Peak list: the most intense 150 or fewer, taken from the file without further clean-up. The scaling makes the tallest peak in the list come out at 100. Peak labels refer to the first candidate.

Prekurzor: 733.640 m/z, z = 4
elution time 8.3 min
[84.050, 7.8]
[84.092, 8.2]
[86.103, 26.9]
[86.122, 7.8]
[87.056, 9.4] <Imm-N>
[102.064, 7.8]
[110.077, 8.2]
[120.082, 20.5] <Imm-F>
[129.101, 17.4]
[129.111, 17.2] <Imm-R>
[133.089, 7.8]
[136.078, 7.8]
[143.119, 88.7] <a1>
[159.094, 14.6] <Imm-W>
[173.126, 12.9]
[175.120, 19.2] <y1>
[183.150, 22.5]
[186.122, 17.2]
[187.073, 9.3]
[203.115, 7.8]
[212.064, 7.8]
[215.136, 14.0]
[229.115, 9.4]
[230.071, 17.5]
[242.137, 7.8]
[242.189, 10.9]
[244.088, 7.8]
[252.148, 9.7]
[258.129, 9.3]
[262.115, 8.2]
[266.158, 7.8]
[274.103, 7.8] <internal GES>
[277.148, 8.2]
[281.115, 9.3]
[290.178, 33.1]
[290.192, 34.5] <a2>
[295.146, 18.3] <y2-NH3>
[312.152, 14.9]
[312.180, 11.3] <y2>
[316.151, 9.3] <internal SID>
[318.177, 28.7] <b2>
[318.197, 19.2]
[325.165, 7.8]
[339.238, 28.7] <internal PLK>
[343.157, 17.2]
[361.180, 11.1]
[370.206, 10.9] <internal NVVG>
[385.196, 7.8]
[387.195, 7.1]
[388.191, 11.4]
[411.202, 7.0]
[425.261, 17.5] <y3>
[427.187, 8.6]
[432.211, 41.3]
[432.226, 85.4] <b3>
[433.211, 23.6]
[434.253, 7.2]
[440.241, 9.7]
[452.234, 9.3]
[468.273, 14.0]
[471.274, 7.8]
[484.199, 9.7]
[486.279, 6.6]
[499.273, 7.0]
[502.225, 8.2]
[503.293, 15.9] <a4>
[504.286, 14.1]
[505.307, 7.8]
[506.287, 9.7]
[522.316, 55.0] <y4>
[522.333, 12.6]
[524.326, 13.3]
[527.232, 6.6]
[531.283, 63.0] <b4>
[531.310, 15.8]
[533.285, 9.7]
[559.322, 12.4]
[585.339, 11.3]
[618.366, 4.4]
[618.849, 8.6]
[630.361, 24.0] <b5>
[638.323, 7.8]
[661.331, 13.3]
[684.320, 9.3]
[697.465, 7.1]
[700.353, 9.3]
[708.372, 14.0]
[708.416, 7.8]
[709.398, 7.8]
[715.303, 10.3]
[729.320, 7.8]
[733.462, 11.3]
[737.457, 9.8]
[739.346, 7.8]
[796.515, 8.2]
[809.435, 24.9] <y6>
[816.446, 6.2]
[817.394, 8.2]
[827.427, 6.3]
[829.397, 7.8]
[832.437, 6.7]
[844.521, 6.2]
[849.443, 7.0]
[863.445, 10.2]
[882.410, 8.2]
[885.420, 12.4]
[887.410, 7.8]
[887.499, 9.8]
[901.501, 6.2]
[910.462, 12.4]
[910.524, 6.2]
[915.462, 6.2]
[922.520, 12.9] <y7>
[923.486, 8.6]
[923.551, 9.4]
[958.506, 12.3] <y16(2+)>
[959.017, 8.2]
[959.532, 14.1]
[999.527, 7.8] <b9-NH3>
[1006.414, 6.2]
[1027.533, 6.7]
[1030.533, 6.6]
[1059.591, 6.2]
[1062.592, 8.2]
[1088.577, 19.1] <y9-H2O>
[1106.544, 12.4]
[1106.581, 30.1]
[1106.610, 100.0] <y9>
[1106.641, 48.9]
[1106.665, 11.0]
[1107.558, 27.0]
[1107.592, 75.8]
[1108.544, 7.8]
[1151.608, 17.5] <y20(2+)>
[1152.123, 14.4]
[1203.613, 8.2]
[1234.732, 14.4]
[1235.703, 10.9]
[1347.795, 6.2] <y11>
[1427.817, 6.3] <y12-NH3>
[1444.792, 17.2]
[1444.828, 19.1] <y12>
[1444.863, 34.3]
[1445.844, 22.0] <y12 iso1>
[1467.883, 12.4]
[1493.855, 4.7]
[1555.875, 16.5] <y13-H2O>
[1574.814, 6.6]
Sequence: [+57.0215]-IFNVVGESIDNLEPLKPSLTWPIHR 75%
Observed mass: 2930.531 Da

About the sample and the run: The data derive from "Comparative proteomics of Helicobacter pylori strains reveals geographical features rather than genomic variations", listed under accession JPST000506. Cleavage enzyme: trypsin.